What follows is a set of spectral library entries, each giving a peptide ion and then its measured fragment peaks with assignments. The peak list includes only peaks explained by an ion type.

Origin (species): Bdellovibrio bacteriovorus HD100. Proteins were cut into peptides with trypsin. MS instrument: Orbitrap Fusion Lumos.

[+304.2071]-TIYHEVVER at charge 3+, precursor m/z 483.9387
110.071, 99 <immonium H> / 201.123, 6 <int EV-CO> / 229.117, 7 <int EV> / 249.097, 4 <int HE-H2O> / 267.109, 11 <int HE> / 287.134, 9 <y2-NH3> /
304.161, 7 <y2> / 305.214, 20 <cleaved tag> / 366.176, 7 <int HEV> / 384.703, 25 <y6++> / 386.202, 8 <y3-NH3> / 403.229, 18 <y3> /
406.262, 73 <b1> / 410.236, 16 <b4++> / 474.758, 15 <b5++> / 491.354, 12 <a2> / 501.337, 14 <b2-H2O> / 502.297, 57 <y4> /
519.345, 87 <b2> / 524.292, 5 <b6++> / 631.340, 100 <y5> / 682.409, 76 <b3> / 768.397, 43 <y6> / 914.439, 3 <y7-NH3> /
931.463, 16 <y7> / 1044.543, 5 <y8>
Certainty: high, 99%

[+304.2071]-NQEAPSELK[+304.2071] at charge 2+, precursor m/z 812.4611
305.214, 16 <cleaved tag> / 419.258, 17 <b1> / 451.319, 44 <y1> / 547.317, 21 <b2> / 564.404, 19 <y2> / 676.357, 72 <b3> /
719.398, 20 <a4> / 747.393, 68 <b4> / 803.456, 16 <p-H2O++> / 803.952, 22 <p-NH3++> / 877.530, 100 <y5> / 948.562, 30 <y6> /
1060.509, 20 <b7> / 1173.597, 19 <b8>
Certainty: high, 99%

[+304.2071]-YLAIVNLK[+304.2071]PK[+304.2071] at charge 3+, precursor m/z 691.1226
305.214, 21 <cleaved tag> / 440.281, 5 <a1> / 451.318, 27 <y1> / 468.277, 14 <b1> / 548.371, 100 <y2> / 581.360, 12 <b2> /
604.404, 5 <y5++> / 645.425, 6 <y6-NH3++> / 652.397, 22 <b3> / 685.444, 6 <p-NH3+++> / 762.494, 22 <b8++> / 765.481, 19 <b4> /
802.541, 3 <y9++> / 864.549, 11 <b5> / 978.589, 9 <b6> / 1091.670, 6 <b7> / 1207.802, 3 <y5> / 1306.873, 4 <y6>
Certainty: high, 99%

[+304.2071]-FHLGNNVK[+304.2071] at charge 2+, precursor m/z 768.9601
251.149, 5 <int HL> / 305.214, 22 <cleaved tag> / 424.288, 27 <a1> / 451.319, 62 <y1> / 452.283, 75 <b1> / 494.269, 6 <b6++> /
543.321, 25 <y7++> / 550.387, 20 <y2> / 561.346, 32 <a2> / 589.341, 100 <b2> / 647.404, 5 <y3-NH3> / 664.430, 20 <y3> /
674.427, 21 <a3> / 702.424, 44 <b3> / 759.448, 15 <b4> / 760.448, 30 <p-NH3++> / 778.474, 14 <y4> / 818.467, 5 <y5-NH3> /
835.493, 82 <y5> / 845.496, 4 <a5> / 873.488, 21 <b5> / 948.577, 40 <y6> / 959.540, 7 <a6> / 987.531, 39 <b6> /
1058.608, 10 <a7> / 1069.580, 4 <b7-NH3> / 1085.637, 51 <y7> / 1086.601, 31 <b7>
Certainty: high, 99%